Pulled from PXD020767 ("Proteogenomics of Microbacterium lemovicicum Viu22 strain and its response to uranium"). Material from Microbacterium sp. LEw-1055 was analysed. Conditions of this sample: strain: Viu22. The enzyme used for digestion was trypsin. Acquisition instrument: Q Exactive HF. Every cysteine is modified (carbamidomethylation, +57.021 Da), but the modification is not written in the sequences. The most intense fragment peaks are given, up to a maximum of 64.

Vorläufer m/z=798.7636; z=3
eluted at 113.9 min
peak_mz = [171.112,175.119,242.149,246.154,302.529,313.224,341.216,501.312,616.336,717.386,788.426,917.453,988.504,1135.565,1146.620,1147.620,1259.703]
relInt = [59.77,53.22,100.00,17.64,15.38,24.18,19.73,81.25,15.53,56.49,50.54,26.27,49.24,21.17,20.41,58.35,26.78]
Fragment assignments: 175.12 -> y1 | 246.15 -> y2 | 501.31 -> y5 | 616.34 -> y6 | 717.39 -> y7 | 788.43 -> y8 | 917.45 -> y9 | 988.50 -> y10 | 1135.57 -> y11 | 171.11 -> b2 | 242.15 -> b3 | 341.22 -> b4 | 1146.62 -> b12 | 1259.70 -> b13 | 313.22 -> a4
Best candidate: AVAVLQGAHLDALFAEATDAALAR
Confidence in the match: confident
Modified residues: none
Error: -0.6 ppm
Matched intensity: 89%
Cleavages seen: 13 of 23
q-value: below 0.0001
Neutral mass: 2393.269 Da
Order taken from the database: A1-V2, L5-A12, A20-L22